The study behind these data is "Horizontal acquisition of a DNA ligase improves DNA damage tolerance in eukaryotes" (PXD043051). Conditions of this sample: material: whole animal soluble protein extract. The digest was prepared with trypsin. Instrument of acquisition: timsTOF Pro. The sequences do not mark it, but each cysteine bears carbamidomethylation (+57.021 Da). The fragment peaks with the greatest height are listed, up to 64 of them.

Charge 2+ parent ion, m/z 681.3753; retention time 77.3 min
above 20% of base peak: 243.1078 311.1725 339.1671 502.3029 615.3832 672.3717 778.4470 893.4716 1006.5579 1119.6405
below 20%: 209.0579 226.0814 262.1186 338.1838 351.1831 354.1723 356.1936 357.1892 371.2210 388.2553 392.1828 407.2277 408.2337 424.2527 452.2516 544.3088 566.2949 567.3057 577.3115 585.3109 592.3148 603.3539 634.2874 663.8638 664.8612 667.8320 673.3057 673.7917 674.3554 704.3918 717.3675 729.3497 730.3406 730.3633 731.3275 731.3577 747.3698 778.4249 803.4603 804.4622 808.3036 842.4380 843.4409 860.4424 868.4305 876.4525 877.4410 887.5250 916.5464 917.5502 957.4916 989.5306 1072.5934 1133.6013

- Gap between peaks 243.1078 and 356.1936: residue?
  The gap comes to 113.0858. The residue that fits is leucine or isoleucine (L/I), residue mass 113.0841.

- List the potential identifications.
  QNLIDYINQLK (secure)

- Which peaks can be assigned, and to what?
  226.08 is b2-NH3 | 243.11 is b2 | 338.18 is b3-H2O | 339.17 is b3-NH3 | 356.19 is b3 | 388.26 is y3 | 392.18 is int. IDY | 452.25 is b4-NH3 | 502.30 is y4 | 566.29 is b5-H2O | 615.38 is y5 | 672.37 is parent-H2O++ | 729.35 is b6-H2O | 730.34 is b6-NH3 | 747.37 is b6 | 778.45 is y6 | 842.44 is b7-H2O | 876.45 is y7-NH3 | 893.47 is y7 | 989.53 is y8-NH3 | 1006.56 is y8 | 1119.64 is y9

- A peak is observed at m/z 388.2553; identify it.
  m/z 388.2553 is labelled y3, which refers to the last 3 residues (QLK), charge 1+.